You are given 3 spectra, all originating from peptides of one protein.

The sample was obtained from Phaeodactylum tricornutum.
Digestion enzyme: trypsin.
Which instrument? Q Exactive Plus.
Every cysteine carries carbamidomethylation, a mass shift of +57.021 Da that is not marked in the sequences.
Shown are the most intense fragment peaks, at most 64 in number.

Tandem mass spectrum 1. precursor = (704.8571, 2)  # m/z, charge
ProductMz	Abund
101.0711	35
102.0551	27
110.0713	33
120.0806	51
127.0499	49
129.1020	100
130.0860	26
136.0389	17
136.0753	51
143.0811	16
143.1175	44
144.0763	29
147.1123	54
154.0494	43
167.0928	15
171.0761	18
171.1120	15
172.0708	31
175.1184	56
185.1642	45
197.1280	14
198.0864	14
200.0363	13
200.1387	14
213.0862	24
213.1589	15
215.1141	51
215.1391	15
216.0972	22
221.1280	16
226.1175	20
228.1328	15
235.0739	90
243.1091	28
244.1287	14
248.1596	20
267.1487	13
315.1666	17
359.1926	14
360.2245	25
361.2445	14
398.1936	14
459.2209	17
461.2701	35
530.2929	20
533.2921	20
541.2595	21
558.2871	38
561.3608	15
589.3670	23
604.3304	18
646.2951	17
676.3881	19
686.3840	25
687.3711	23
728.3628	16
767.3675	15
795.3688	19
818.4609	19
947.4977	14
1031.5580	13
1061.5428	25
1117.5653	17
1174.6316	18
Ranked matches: {"SM[+15.9949]INELTAGVETK": "90%"}
What each peak is: 102.06 = Imm-E, 129.10 = y(1)-H2O, 130.09 = y(1)-NH3, 147.11 = y(1), 171.08 = b(2)-CH4SO, 228.13 = int. AGV, 235.07 = b(2), 248.16 = y(2), 359.19 = y(3)-H2O, 533.29 = y(5), 604.33 = y(6), 687.37 = y(7)-H2O, 818.46 = y(8), 947.50 = y(9), 1061.54 = y(10), 1174.63 = y(11)

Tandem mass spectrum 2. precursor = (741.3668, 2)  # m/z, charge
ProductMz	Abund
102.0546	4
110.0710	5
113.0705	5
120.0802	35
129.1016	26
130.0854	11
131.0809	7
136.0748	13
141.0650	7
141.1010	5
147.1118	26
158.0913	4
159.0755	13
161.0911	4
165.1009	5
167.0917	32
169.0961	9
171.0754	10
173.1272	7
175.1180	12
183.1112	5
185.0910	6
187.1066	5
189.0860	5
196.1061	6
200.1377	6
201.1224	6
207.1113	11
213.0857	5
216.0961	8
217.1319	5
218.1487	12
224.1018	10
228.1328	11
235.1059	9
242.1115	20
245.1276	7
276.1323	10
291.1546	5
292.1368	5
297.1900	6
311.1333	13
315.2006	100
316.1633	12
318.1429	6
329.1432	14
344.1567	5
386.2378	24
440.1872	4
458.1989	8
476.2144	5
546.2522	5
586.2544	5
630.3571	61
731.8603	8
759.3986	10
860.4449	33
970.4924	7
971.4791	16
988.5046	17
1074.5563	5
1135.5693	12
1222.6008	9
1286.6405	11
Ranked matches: {"GTTSFQTEPFAPAK": "99%"}
What each peak is: 102.05 = Imm-E, 120.08 = Imm-F, 129.10 = y(1)-H2O, 130.09 = y(1)-NH3, 131.08 = a(2), 141.07 = b(2)-H2O, 141.10 = int. AP-CO, 147.11 = y(1), 159.08 = b(2), 161.09 = int. TS-CO, 169.10 = int. AP, 171.08 = int. TS-H2O, 189.09 = int. TS, 200.14 = y(2)-H2O, 201.12 = y(2)-NH3, 207.11 = int. SF-CO, 217.13 = int. PF-CO, 218.15 = y(2), 235.11 = int. SF, 242.11 = b(3)-H2O, 245.13 = int. PF, 276.13 = int. FQ, 297.19 = y(3)-H2O, 315.20 = y(3), 316.16 = int. PFA, 329.14 = b(4)-H2O, 386.24 = y(4), 476.21 = b(5)-H2O, 630.36 = y(6), 759.40 = y(7), 860.44 = y(8), 970.49 = y(9)-H2O, 971.48 = y(9)-NH3, 988.50 = y(9), 1135.57 = y(10), 1222.60 = y(11)

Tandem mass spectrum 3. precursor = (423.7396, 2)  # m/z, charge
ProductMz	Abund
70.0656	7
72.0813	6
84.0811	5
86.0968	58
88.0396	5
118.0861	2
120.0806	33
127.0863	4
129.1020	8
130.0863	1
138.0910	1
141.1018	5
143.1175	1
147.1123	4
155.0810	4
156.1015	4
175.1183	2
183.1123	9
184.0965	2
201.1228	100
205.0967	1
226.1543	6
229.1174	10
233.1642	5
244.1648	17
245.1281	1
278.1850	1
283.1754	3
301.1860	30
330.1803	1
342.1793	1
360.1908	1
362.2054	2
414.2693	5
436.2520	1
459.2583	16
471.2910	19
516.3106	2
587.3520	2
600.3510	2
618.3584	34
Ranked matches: {"DLFGIGPK": "99%"}
What each peak is: 70.07 = Imm-P, 84.08 = Imm-K-NH3, 86.10 = Imm-L/I, 88.04 = a(1), 120.08 = Imm-F, 127.09 = int. GP-CO, 129.10 = y(1)-H2O, 130.09 = y(1)-NH3, 147.11 = y(1), 155.08 = int. GP, 201.12 = a(2), 205.10 = int. FG, 226.15 = y(2)-H2O, 229.12 = b(2), 244.16 = y(2), 283.18 = y(3)-H2O, 301.19 = y(3), 414.27 = y(4), 471.29 = y(5), 618.36 = y(6)

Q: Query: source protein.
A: Uncharacterized protein (PHATRDRAFT_54686, B7G2A6).

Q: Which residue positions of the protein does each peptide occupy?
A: GTTSFQTEPFAPAK (171-184), SMINELTAGVETK (431-443), DLFGIGPK (1179-1186).

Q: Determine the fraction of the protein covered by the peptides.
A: Of 1226 residues, they cover 35 (3%).